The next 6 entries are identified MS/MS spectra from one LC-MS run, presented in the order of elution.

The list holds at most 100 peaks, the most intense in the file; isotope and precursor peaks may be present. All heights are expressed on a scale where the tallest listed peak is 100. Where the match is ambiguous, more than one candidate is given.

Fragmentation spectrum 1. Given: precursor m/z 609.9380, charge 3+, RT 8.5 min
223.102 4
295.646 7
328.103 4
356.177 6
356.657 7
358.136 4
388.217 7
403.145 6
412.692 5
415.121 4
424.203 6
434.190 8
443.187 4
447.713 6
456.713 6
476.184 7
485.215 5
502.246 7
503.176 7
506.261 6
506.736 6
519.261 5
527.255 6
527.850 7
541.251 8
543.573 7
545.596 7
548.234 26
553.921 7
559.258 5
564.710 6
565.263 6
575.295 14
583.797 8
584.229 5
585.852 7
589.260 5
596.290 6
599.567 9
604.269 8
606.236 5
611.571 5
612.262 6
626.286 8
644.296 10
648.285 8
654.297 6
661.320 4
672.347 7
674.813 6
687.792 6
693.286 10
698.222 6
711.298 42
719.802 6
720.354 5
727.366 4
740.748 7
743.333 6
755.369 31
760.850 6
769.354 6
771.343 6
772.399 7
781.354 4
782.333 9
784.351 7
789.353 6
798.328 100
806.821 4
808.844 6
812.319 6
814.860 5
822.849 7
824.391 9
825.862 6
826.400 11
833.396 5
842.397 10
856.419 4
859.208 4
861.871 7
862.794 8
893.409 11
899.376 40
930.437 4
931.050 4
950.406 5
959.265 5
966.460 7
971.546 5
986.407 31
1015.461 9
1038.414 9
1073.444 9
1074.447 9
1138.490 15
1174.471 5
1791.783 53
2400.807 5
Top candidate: YSKQFTSSTSYNRGDS
Match confidence: 99%
Annotation: [(223.102, "a2"), (412.692, "b7-H2O²⁺"), (434.190, "y4"), (456.713, "b8-NH3²⁺"), (506.736, "b9-H2O²⁺"), (548.234, "y5"), (559.258, "b10²⁺"), (604.269, "p-NH3³⁺"), (693.286, "y6-H2O"), (711.298, "y6"), (727.366, "a6"), (755.369, "b6"), (789.353, "y14²⁺"), (798.328, "y7"), (824.391, "b7-H2O"), (842.397, "b7"), (861.871, "b15²⁺"), (899.376, "y8"), (986.407, "y9"), (1073.444, "y10"), (1074.447, "y10 iso1"), (1174.471, "y11")]

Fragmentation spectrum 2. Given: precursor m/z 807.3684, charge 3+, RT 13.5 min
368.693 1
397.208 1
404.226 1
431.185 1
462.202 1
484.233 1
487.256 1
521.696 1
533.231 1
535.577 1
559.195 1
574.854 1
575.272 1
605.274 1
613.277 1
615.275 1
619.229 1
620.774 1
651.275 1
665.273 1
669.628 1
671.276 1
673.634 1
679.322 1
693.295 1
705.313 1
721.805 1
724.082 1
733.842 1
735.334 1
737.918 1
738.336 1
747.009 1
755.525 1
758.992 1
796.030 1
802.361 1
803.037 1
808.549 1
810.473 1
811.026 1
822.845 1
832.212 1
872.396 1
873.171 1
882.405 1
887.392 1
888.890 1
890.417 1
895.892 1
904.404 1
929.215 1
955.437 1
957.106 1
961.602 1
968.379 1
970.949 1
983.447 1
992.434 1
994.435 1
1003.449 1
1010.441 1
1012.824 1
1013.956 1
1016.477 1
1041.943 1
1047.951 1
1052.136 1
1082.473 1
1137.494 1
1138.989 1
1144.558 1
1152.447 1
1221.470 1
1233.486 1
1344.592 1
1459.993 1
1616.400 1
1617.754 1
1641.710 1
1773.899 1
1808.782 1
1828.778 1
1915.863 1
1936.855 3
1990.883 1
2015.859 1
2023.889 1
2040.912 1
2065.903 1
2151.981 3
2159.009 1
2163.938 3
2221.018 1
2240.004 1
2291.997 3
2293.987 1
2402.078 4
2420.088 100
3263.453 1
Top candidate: KQFTSSTSYNRGDSTFESKSY
Match confidence: 90%
Annotation: [(397.208, "y3"), (404.226, "b3"), (484.233, "y4"), (613.277, "y5"), (895.892, "b16-NH3²⁺"), (904.404, "b16²⁺"), (1003.449, "b18-H2O²⁺"), (1082.473, "y19²⁺"), (1137.494, "y20-H2O²⁺"), (1828.778, "y16"), (1936.855, "b17"), (2023.889, "b18"), (2151.981, "b19"), (2163.938, "y19"), (2221.018, "b20-H2O"), (2291.997, "y20"), (2420.088, "p")]

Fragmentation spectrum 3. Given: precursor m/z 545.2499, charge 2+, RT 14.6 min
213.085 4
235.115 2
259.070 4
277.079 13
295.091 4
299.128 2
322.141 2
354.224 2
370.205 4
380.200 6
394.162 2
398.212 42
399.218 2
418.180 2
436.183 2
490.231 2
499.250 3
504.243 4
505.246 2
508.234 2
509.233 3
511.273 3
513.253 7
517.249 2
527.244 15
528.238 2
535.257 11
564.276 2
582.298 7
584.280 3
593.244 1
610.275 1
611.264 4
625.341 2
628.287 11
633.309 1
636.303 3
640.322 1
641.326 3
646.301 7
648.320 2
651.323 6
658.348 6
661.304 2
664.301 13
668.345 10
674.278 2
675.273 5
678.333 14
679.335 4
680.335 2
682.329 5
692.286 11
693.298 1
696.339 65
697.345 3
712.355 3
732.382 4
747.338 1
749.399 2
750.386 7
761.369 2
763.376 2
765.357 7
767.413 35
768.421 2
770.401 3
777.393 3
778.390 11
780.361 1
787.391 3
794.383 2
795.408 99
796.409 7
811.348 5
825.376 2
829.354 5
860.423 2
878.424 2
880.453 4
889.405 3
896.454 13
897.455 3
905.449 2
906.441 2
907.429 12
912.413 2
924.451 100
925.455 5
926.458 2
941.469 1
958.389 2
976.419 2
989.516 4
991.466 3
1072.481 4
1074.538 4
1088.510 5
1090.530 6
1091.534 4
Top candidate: LFHPSNVEM(ox)
Match confidence: 99%
Annotation: [(235.115, "int(HP)"), (277.079, "y2-H2O"), (295.091, "y2"), (299.128, "int(PSN)"), (380.200, "b3-H2O"), (394.162, "y3"), (398.212, "b3"), (399.218, "b3 iso1"), (436.183, "int(HPSN)"), (513.253, "p-CH4SO²⁺"), (527.244, "int(PSNVE)"), (528.238, "int(PSNVE) iso1"), (582.298, "b5"), (628.287, "y6-CH4SO"), (668.345, "a6"), (674.278, "y6-H2O"), (678.333, "b6-H2O"), (679.335, "b6-H2O iso1"), (680.335, "b6-H2O iso2"), (692.286, "y6"), (693.298, "y6 iso1"), (696.339, "b6"), (697.345, "b6 iso1"), (765.357, "y7-CH4SO"), (767.413, "a7"), (768.421, "a7 iso1"), (777.393, "b7-H2O"), (778.390, "b7-NH3"), (795.408, "b7"), (796.409, "b7 iso1"), (829.354, "y7"), (896.454, "a8"), (897.455, "a8 iso1"), (906.441, "b8-H2O"), (907.429, "b8-NH3"), (912.413, "y8-CH4SO"), (924.451, "b8"), (925.455, "b8 iso1"), (926.458, "b8 iso2"), (958.389, "y8-H2O"), (976.419, "y8")]

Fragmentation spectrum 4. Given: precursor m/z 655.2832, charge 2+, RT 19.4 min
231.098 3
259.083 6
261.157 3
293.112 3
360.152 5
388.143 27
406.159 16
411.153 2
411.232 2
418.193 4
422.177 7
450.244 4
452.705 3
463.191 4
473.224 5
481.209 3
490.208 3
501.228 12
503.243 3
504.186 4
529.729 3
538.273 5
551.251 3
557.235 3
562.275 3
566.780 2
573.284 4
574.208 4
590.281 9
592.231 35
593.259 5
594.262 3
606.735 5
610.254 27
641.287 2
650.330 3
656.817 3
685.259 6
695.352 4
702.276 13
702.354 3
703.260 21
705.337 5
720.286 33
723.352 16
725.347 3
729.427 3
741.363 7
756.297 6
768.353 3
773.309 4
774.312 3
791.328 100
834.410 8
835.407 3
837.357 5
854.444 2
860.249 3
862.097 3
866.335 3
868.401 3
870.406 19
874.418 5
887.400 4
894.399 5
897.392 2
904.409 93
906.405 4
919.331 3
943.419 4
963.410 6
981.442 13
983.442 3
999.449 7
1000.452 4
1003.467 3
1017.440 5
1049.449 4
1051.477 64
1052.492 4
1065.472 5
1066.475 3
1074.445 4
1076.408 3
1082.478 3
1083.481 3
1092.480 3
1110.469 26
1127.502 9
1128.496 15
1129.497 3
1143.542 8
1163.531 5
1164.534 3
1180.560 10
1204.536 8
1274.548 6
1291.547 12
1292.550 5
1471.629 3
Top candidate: EEFLAQHGSEY
Match confidence: 99%
Annotation: [(231.098, "a2"), (261.157, "int(FL)"), (293.112, "y2-H2O"), (388.143, "b3-H2O"), (406.159, "b3"), (450.244, "int(LAQH)"), (452.705, "y8²⁺"), (501.228, "b4-H2O"), (590.281, "b5"), (592.231, "y5"), (702.276, "y6-H2O"), (703.260, "y6-NH3"), (720.286, "y6"), (773.309, "y7-H2O"), (774.312, "y7-H2O iso1"), (791.328, "y7"), (887.400, "y8-NH3"), (894.399, "b8-H2O"), (904.409, "y8"), (981.442, "b9-H2O"), (999.449, "b9"), (1000.452, "b9 iso1"), (1051.477, "y9"), (1052.492, "y9 iso1"), (1110.469, "b10-H2O"), (1128.496, "b10"), (1129.497, "b10 iso1")]

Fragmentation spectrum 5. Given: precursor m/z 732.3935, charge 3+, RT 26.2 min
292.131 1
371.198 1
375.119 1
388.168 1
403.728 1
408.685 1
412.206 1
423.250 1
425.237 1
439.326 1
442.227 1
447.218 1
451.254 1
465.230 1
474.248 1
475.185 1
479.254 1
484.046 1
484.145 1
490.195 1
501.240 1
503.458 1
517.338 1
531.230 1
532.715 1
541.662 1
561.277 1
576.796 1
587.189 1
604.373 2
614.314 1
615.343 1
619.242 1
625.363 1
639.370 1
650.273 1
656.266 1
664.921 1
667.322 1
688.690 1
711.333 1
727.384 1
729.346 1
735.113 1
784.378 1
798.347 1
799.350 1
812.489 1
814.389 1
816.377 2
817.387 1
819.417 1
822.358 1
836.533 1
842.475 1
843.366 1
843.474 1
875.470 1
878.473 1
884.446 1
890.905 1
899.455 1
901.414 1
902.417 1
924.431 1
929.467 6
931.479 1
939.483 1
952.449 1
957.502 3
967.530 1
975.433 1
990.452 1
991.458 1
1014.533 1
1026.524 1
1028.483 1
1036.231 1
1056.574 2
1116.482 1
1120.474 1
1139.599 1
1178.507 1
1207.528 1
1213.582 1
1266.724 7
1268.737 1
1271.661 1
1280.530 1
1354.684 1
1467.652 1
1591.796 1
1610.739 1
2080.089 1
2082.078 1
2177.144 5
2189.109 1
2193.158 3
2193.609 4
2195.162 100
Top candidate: RETNLDSLPLVDTHSKRTL
Match confidence: 90%
Annotation: [(465.230, "b8²⁺"), (479.254, "y8²⁺"), (501.240, "b4"), (517.338, "y4"), (604.373, "y5"), (614.314, "b5"), (711.333, "b6-H2O"), (729.346, "b6"), (816.377, "b7"), (817.387, "b7 iso1"), (842.475, "y7"), (929.467, "b8"), (939.483, "y8-H2O"), (957.502, "y8"), (1026.524, "b9"), (1056.574, "y9"), (1139.599, "b10"), (1266.724, "y11"), (1591.796, "b14"), (2195.162, "p")]

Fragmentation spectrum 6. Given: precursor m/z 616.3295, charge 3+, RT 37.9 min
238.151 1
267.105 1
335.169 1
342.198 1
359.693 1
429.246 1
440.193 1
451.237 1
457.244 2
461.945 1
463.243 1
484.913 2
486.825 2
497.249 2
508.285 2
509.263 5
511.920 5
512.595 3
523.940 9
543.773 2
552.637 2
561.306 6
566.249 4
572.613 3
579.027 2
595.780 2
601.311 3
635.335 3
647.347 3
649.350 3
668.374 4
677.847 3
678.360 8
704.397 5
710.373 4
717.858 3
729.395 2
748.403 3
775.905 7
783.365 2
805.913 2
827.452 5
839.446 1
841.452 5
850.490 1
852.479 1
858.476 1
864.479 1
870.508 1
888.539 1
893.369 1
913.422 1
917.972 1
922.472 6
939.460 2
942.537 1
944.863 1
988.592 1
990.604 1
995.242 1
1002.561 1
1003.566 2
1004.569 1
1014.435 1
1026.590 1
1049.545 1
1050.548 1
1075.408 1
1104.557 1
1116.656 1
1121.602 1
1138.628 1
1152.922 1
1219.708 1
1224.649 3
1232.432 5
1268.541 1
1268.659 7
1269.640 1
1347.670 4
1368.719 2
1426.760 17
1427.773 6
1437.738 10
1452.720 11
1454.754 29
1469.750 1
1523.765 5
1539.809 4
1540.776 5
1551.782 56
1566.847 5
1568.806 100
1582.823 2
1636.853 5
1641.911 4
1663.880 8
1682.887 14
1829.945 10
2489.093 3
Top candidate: AEEHVRVTKAFSVNIF
Match confidence: 99%
Annotation: [(267.105, "int(EH)"), (463.243, "y8²⁺"), (561.306, "b10²⁺"), (566.249, "b5"), (678.360, "b12²⁺"), (775.905, "b14-H2O²⁺"), (841.452, "b15²⁺"), (922.472, "b8"), (1026.590, "y9"), (1050.548, "b9"), (1104.557, "b10-NH3"), (1121.602, "b10"), (1268.659, "b11"), (1426.760, "a13"), (1427.773, "a13 iso1"), (1437.738, "b13-NH3"), (1454.754, "b13"), (1551.782, "b14-NH3"), (1568.806, "b14"), (1663.880, "b15-H2O")]

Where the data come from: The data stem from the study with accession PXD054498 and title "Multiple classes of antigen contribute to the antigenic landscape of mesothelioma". Species: Homo sapiens. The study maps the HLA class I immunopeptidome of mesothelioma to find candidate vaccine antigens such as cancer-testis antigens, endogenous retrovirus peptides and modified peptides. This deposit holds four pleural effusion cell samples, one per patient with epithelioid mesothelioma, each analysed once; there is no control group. Sample details: material: pleural effusion cells; clinical group: epithelioid malignant pleural mesothelioma; extract: HLA class I peptides (W6/32 immunoprecipitation). These are peptides measured without any protease digest. Source instrument: Bruker Daltonics timsTOF series.